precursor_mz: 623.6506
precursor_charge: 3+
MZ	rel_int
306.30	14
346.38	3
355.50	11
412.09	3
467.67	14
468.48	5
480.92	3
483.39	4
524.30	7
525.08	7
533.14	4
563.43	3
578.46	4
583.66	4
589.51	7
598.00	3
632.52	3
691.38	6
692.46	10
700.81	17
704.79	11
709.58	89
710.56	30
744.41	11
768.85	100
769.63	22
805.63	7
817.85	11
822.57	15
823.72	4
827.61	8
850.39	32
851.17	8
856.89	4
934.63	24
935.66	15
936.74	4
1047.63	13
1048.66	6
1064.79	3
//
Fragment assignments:
| m/z | ion |
|---|---|
| 483.39 | y_4 |
| 709.58 | y_6 |
| 355.50 | y_6^2 |
| 822.57 | y_7 |
| 412.09 | y_7^2 |
| 1064.79 | y_9 |
| 533.14 | y_9^2 |
| 589.51 | y_10^2 |
| 704.79 | y_12^2 |
| 768.85 | y_14^2 |
| 850.39 | y_15^2 |
| 692.46 | b_6 |
| 934.63 | b_8 |
| 1047.63 | b_9 |
| 306.30 | a_2 |
| 710.56 | y_6 13C |
| 823.72 | y_7 13C |
| 1048.66 | b_9 13C |
Peptide: [Carbamidomethyl]-IYGADDIELLPEAQHK
Assignment confidence: 85%
Mods: carbamidomethylation on the N-terminus | Precursor error: -0.9 ppm | Matched intensity: 69% | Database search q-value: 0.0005 | Measured neutral mass: 1867.930 Da

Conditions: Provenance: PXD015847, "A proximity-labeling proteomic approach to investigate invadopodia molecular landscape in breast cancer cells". The sample was obtained from Homo sapiens. Recorded for this sample: strain: MDA-MB-231; material: cells; extract: avidin pulldown of biotinylated proteins. Protease used: trypsin. Measured on LTQ Orbitrap Velos. Fragments were measured at unit resolution, so match them within 0.5 m/z.